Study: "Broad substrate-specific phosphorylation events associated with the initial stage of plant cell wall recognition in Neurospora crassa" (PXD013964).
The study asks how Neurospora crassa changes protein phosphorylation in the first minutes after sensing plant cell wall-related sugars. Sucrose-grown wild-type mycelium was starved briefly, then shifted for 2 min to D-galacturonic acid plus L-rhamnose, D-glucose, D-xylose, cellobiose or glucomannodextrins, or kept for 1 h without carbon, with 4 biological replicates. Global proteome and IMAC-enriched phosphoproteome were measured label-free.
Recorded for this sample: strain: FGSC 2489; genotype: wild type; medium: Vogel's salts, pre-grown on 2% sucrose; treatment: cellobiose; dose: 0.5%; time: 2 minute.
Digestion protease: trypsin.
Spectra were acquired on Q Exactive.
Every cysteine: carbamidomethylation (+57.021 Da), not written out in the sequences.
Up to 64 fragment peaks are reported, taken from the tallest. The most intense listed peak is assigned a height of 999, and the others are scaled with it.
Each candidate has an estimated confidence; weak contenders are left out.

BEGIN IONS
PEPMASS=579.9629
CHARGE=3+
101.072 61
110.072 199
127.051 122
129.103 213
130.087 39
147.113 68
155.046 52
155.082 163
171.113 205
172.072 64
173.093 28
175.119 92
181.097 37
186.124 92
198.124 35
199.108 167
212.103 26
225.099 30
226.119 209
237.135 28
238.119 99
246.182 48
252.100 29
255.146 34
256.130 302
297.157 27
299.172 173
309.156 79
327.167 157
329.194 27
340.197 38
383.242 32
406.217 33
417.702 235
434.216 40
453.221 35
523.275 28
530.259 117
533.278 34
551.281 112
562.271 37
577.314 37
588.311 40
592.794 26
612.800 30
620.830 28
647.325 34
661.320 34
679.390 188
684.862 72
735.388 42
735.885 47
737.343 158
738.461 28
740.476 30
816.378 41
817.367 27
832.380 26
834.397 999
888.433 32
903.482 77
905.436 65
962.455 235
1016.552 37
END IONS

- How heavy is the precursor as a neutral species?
  1736.867 Da, i.e. (m/z − 1.00728) × 3.

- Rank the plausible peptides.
  - GNPTGASHLSHPQAHVK	99%

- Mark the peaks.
  Q immonium (101.072), H immonium (110.072), y1-H2O (129.103), y1-NH3 (130.087), y1 (147.113), b2-NH3 (155.046), b2 (172.072), y2 (246.182), b3-NH3 (252.100), y6++ (340.197), y3 (383.242), b11++ (530.259), y10++ (577.314), y11++ (620.830), y6 (679.390), y13++ (684.862), y14++ (735.388), y14++ isotope (735.885), y8 (903.482), y9 (1016.552)

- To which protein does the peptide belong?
  C2H2 transcription factor RfeC (NCU05285, Q7S912), residues 288 to 304.

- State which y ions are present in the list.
  y1, y2, y3, y6, y8, y9, y10, y11, y13 and y14.

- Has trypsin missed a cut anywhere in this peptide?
  It has none.

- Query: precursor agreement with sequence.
  The mass error is -2.2 ppm, as the calculated m/z is 579.9642.